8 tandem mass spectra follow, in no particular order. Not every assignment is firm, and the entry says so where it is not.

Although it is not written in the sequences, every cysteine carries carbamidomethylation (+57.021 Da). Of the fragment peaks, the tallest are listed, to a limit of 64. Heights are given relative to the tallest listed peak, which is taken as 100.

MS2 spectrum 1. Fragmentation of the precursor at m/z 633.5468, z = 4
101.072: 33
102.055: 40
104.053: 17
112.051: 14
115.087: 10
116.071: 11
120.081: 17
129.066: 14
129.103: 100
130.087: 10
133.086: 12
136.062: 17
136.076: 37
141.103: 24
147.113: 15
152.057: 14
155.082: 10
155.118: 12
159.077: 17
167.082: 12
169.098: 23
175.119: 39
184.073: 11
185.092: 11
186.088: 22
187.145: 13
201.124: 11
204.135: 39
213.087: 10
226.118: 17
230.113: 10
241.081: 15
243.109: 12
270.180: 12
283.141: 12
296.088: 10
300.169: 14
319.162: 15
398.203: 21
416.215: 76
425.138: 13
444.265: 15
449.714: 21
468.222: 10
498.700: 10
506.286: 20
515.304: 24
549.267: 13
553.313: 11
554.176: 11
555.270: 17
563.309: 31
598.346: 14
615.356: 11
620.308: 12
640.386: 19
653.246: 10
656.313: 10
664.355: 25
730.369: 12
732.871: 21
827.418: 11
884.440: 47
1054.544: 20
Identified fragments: 175.119 = y1, 506.286 = y4, 563.309 = y5, 664.355 = y6, 827.418 = y7, 884.440 = y8, 1054.544 = y10, 620.308 = y12 2+, 732.871 = y15 2+, 653.246 = b5, 498.700 = b9 2+, 555.270 = b5-H3PO4, 656.313 = b6-H3PO4, 449.714 = b9-H3PO4 2+, 186.088 = int AGG, 226.118 = int GAP, 243.109 = int GQG, 283.141 = int PAGG, 468.222 = int PAGGQG, 101.072 = Q immonium, 104.053 = M immonium, 136.076 = Y immonium
Sequence: SRT[Phospho]PMTGQGAPAGGQGIGYTGPPHR, 75%; S[Phospho]RTPMTGQGAPAGGQGIGYTGPPHR, 20%
These differ only in where the modification sits.
Measured neutral mass: 2530.158 Da

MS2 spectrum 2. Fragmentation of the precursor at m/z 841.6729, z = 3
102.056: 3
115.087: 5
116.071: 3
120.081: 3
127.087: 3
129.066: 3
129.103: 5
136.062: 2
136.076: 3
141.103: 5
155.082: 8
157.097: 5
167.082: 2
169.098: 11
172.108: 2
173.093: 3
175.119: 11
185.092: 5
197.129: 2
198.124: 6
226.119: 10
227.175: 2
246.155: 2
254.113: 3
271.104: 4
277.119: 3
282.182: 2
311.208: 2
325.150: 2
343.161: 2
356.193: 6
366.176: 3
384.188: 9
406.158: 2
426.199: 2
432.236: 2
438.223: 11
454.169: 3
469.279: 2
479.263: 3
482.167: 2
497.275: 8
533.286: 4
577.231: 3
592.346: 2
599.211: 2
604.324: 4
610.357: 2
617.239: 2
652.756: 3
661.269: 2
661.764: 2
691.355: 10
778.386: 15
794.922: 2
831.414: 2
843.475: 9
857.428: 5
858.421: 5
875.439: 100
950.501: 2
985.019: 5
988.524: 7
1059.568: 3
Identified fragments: 175.119 = y1, 246.155 = y2, 432.236 = y3, 533.286 = y4, 604.324 = y5, 691.355 = y6, 778.386 = y7, 875.439 = y8, 438.223 = y8 2+, 988.524 = y9, 1059.568 = y10, 599.211 = b5, 857.428 = y8-H2O, 858.421 = y8-NH3, 127.087 = int GP-CO, 141.103 = int PA-CO, 155.082 = int GP, 157.097 = int PS-CO, 167.082 = int PS-H2O, 169.098 = int PA, 173.093 = int AT, 185.092 = int PS, 226.119 = int GPA, 282.182 = int PAL, 343.161 = int PSSA, 102.056 = E immonium
Sequence: SS[Phospho]SKEES[Phospho]ENGDGPALPSSATWAR, 30%; SSS[Phospho]KEES[Phospho]ENGDGPALPSSATWAR, 30%; S[Phospho]SSKEES[Phospho]ENGDGPALPSSATWAR, 30%
These differ only in where the modification sits.
Measured neutral mass: 2521.997 Da

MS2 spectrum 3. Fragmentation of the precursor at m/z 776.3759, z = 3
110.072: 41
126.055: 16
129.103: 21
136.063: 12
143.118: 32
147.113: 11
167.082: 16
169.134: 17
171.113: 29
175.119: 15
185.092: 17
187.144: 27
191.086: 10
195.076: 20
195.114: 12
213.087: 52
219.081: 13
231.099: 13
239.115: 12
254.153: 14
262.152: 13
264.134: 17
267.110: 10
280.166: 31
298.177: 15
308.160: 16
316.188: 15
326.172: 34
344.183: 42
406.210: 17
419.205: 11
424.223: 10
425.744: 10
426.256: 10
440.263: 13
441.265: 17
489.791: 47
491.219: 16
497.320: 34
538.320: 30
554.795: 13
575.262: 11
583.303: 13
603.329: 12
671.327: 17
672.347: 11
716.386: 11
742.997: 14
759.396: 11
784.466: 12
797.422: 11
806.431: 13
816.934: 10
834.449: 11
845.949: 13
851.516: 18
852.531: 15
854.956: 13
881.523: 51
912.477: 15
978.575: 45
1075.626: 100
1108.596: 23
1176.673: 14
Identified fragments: 147.113 = y1, 497.320 = y4, 784.466 = y7, 881.523 = y8, 441.265 = y8 2+, 978.575 = y9, 489.791 = y9 2+, 1075.626 = y10, 538.320 = y10 2+, 1176.673 = y11, 231.099 = b2, 344.183 = b3, 491.219 = b4, 129.103 = y1-H2O, 834.449 = y16-H3PO4 2+, 213.087 = b2-H2O, 326.172 = b3-H2O, 316.188 = a3, 167.082 = int PS-H2O, 185.092 = int PS, 191.086 = int M[Oxidation]A-CO, 195.114 = int PP, 219.081 = int M[Oxidation]A, 239.115 = int TH, 280.166 = int TVP-H2O, 298.177 = int TVP, 110.072 = H immonium
Sequence: [Acetyl]-STIM[Oxidation]ASS[Phospho]PTHTPPPSTVPRPK, 65%; [Acetyl]-STIM[Oxidation]ASSPT[Phospho]HTPPPSTVPRPK, 15%; [Acetyl]-STIM[Oxidation]AS[Phospho]SPTHTPPPSTVPRPK, 15%
These differ only in where the modification sits.
Measured neutral mass: 2326.106 Da

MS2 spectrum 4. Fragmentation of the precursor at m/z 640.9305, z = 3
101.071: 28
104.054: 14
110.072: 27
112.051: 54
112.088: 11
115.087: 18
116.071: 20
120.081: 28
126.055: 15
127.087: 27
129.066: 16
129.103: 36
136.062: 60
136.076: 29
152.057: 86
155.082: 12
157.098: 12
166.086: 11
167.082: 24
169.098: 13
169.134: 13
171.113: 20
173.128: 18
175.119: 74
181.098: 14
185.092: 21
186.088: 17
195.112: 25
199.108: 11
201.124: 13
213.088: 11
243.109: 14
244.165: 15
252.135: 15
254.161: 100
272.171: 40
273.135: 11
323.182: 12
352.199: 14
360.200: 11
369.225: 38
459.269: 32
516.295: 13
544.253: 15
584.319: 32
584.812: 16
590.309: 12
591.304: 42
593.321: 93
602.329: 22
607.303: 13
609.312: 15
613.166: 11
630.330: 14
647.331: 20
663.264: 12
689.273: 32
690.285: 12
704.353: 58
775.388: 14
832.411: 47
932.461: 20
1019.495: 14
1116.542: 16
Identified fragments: 175.119 = y1, 360.200 = y3, 459.269 = y4, 590.309 = y5, 647.331 = y6, 704.353 = y7, 775.388 = y8, 832.411 = y9, 613.166 = b5-H3PO4, 104.054 = M immonium, 112.088 = R-NH3 immonium
Sequence: S[Phospho]M[Oxidation]TNT[Phospho]PPALGAGGMVNAR, 80%; SM[Oxidation]T[Phospho]NT[Phospho]PPALGAGGMVNAR, 10%; S[Phospho]M[Oxidation]T[Phospho]NTPPALGAGGMVNAR, 5%
These differ only in where the modification sits.
Measured neutral mass: 1919.770 Da

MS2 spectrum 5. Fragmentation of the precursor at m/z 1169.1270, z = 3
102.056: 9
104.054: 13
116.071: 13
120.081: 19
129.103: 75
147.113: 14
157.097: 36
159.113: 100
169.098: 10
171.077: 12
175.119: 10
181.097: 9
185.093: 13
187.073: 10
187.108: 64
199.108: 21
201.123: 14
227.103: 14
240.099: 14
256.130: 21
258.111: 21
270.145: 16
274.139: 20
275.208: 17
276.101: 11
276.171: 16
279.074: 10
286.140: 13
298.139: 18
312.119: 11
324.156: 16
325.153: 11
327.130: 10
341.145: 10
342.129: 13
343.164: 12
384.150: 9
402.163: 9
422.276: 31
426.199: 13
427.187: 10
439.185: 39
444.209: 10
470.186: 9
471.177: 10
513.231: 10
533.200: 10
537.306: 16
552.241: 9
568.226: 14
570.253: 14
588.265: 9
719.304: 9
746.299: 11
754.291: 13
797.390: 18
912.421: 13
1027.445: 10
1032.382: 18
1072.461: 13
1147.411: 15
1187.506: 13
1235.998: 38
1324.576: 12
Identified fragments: 147.113 = y1, 275.208 = y2, 422.276 = y3, 537.306 = y4, 797.390 = y6, 912.421 = y7, 1027.445 = y8, 187.108 = b2, 274.139 = b3, 129.103 = y1-H2O, 1324.576 = y11-H3PO4, 1235.998 = y21-H3PO4 2+, 169.098 = b2-H2O, 256.130 = b3-H2O, 343.164 = b4-H2O, 444.209 = b5-H2O, 588.265 = b7-H2O, 719.304 = b8-H2O, 159.113 = a2, 157.097 = int SP-CO, 185.093 = int SP, 187.073 = int EG, 199.108 = int PE-CO, 201.123 = int LS, 227.103 = int PE, 276.101 = int SGM, 276.171 = int FK, 324.156 = int PPE, 342.129 = int PED, 439.185 = int PPED, 568.226 = int PPEDE, 102.056 = E immonium, 104.054 = M immonium, 120.081 = F immonium
Sequence: SVSSTSGMLSPPEDEGEYDDLS[Phospho]DDDMEDFKK, 85%; other, 15%
Calculated mass: 3504.3634 Da
Cleavages seen: 9 of 30
Measured neutral mass: 3504.359 Da
Stretches of unproven order: S1-V2, S4-D23, M26-E27

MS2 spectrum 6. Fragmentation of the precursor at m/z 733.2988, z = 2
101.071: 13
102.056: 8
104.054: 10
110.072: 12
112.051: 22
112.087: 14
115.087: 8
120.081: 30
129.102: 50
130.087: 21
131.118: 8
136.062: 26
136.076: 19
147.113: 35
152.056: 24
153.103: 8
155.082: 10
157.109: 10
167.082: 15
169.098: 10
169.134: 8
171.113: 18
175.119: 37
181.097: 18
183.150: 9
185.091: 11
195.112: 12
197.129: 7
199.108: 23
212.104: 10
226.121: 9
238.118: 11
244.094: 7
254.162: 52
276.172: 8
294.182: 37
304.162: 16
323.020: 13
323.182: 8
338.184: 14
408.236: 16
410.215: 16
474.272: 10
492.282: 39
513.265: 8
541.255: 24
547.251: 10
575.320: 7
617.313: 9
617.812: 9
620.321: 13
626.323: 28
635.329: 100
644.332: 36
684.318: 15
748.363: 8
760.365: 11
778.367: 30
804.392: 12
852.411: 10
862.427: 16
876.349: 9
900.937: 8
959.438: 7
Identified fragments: 147.113 = y1, 294.182 = y2, 492.282 = y4, 254.162 = b2, 129.102 = y1-H2O, 130.087 = y1-NH3, 276.172 = y2-H2O, 474.272 = y4-H2O, 575.320 = y5-H3PO4, 323.182 = b3-H2O, 410.215 = b4-H3PO4, 541.255 = b5-H3PO4, 876.349 = b8-H3PO4, 684.318 = parent-H3PO4 2+, 104.054 = M immonium, 112.087 = R-NH3 immonium, 120.081 = F immonium
Sequence: RPSS[Phospho]MPGT[Phospho]PTFK, 50%; RPS[Phospho]SMPGT[Phospho]PTFK, 45%
These differ only in where the modification sits.
Measured neutral mass: 1464.583 Da

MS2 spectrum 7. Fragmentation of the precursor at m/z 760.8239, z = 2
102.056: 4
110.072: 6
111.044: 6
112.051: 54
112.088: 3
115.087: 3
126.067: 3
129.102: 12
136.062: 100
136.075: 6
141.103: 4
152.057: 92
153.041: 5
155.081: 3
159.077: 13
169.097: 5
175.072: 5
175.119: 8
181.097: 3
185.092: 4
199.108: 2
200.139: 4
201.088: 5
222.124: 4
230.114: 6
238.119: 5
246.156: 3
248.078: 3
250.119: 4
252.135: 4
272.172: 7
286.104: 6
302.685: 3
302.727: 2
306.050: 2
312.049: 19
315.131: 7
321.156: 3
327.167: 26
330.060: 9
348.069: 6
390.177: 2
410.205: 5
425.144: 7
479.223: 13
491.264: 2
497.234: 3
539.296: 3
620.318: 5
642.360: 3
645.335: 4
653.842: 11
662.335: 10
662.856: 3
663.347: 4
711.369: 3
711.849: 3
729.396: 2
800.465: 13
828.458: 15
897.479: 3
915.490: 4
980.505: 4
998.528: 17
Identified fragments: 425.144 = y4, 642.360 = b5, 729.396 = b6, 828.458 = b7, 915.490 = b8, 159.077 = y2-H3PO4, 230.114 = y3-H3PO4, 327.167 = y4-H3PO4, 897.479 = b8-H2O, 998.528 = b9-H3PO4, 800.465 = a7, 102.056 = E immonium, 112.088 = R-NH3 immonium
Sequence: RKVEESVST[Phospho]PAS[Phospho]A, 95%
Calculated mass: 1519.6321 Da
Cleavages seen: 5 of 12
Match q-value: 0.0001
Measured neutral mass: 1519.633 Da
Stretches of unproven order: R1-E5, P10-A13

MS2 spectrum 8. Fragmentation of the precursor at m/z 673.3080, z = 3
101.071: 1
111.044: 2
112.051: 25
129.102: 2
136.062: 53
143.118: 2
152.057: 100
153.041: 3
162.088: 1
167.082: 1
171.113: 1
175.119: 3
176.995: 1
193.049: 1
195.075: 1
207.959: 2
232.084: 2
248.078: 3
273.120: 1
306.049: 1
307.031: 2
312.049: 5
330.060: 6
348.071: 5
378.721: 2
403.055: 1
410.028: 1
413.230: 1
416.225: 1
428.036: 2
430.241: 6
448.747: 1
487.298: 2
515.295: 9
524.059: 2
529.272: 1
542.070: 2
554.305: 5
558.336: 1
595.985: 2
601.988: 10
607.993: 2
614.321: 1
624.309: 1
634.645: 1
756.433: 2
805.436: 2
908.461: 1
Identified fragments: 175.119 = y1, 430.241 = y4, 558.336 = y5, 756.433 = y7, 378.721 = y7 2+, 416.225 = b4, 515.295 = b5, 413.230 = y8-H3PO4 2+, 448.747 = y9-H3PO4 2+, 487.298 = a5
Sequence: RTSAVPS[Phospho]STGAS[Phospho]PTKPSAR, 40%; RTSAVPSS[Phospho]TGAS[Phospho]PTKPSAR, 30%; RTSAVPSST[Phospho]GAS[Phospho]PTKPSAR, 15%
These differ only in where the modification sits.
Measured neutral mass: 2016.902 Da

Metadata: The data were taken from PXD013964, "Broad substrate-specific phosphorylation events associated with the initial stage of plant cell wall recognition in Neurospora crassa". The specimen is from Neurospora crassa. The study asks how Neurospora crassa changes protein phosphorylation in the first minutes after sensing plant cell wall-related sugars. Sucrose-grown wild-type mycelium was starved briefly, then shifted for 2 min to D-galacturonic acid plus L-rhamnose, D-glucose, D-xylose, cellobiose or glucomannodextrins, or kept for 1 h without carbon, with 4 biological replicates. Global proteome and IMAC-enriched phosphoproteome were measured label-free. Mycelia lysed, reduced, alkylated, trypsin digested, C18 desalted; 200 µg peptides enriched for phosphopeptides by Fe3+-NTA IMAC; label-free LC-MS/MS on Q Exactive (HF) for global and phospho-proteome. Digestion was done with trypsin.